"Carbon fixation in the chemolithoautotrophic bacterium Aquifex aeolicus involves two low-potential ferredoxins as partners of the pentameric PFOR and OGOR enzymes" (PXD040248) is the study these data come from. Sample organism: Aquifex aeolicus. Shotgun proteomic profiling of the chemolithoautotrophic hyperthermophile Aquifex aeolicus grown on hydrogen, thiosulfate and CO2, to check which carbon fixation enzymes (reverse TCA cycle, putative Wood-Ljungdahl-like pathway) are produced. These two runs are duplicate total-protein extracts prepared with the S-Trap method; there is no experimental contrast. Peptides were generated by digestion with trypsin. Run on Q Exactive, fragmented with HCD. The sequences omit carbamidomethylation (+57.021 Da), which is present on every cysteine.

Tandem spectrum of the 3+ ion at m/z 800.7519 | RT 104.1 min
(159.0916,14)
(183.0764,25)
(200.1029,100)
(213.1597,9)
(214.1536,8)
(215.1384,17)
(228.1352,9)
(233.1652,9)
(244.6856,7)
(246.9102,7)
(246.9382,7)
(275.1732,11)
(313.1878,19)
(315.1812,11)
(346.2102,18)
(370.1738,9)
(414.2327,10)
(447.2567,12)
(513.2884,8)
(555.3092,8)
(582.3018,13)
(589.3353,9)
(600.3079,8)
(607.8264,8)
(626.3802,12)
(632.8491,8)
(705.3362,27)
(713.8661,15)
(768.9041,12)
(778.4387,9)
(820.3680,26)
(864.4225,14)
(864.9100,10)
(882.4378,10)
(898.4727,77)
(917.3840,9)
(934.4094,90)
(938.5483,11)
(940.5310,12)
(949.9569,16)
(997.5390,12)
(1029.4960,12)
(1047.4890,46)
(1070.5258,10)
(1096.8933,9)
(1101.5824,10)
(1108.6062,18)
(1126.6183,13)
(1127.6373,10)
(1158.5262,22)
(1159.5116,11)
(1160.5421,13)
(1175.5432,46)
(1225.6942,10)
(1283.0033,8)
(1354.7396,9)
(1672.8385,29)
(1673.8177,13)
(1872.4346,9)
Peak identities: b2 (200.1029), y8 (934.4094), y9 (1047.4890), y10 (1175.5432), y15 (1672.8385), y6 (705.3362), y7 (820.3680), b2-NH3 (183.0764), y10-NH3 (1158.5262), b3 (313.1878), b10-H2O (1108.6062), y3 (346.2102), int IT (215.1384), imm. W (159.0916), b10 (1126.6183), b5-H2O (582.3018), y9-H2O (1029.4960), y4 (447.2567), b8 (938.5483), int WK (315.1812), y2 (275.1732), b11 (1225.6942), b4 (414.2327), int VQ (228.1352), y8-NH3 (917.3840), b9^2+ (513.2884), b5 (600.3079), b10-NH3^2+ (555.3092)
Top candidate: AQITWKPISTVQINDEETAQK, 0.99
Modifications: none
Calculated mass: 2399.2333 Da
Intensity explained: 63%
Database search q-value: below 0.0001
Source protein: Probable transcriptional regulatory protein aq_1575 (aq_1575, O67517)
Position in protein: 197-217
Organism: Aquifex aeolicus